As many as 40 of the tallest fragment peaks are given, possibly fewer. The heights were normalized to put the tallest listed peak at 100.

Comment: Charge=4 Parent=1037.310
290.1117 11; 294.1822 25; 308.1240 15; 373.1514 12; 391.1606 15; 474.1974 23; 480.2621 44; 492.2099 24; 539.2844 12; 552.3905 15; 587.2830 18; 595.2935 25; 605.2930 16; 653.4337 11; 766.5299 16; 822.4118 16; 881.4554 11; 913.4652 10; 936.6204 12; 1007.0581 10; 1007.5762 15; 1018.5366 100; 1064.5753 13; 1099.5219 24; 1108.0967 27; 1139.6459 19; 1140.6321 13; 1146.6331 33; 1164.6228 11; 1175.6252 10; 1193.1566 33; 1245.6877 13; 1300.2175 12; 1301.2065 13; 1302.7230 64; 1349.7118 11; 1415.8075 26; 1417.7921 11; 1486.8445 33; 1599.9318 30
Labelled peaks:
y2 294.1822
y3 480.2621
y4 595.2935
y7 822.4118
y9 1018.5366
y10 1146.6331
y11 1245.6877
y12 1302.7230
y13 1415.8075
y14 1486.8445
y15 1599.9318
y19(2+) 1007.0581
y20(2+) 1064.5753
y21(2+) 1108.0967
y22(2+) 1164.6228
y23(2+) 1193.1566
y25(2+) 1300.2175
b3 308.1240
b16(2+) 881.4554
b3-18 290.1117
b4-18 391.1606
b5-18 492.2099
b6-18 605.2930
internal PVGAVD 539.2844
internal PKKVV 552.3905
internal PKKVVT 653.4337
Assignment: YGSTTIDEEPKKVVTLGLSDQDAVLALGVKPVGAVDWFK
Confidence: probable
PTMs: none
Formula: C189H301N45O59
Calculated monoisotopic mass: 4145.1936 Da
Explained intensity: 76%
Backbone bonds with an ion: 18 of 38
Neutral mass: 4145.211 Da
Residues the ladder does not order: Y1-S3, T4-V14, T15-L16, Q21-V24, P31-V32, G33-V35, F38-K39

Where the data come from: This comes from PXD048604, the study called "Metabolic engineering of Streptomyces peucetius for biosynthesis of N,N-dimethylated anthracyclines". Derived from Streptomyces peucetius subsp. caesius. Proteolysis: trypsin. MS instrument: Q Exactive HF | fragmentation: HCD.